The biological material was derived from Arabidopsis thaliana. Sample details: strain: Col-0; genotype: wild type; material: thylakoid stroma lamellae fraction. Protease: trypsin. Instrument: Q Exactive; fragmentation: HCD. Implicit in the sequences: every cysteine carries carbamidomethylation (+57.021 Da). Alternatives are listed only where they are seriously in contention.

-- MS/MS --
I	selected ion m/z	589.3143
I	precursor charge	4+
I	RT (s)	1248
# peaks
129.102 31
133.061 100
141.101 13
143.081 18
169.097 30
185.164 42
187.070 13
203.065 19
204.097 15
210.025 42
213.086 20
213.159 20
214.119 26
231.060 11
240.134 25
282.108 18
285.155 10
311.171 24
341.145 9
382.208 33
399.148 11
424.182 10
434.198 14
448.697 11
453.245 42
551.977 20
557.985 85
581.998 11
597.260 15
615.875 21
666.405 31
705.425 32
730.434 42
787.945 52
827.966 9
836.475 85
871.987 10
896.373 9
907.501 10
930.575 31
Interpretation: unidentified
Measured neutral mass: 2353.228 Da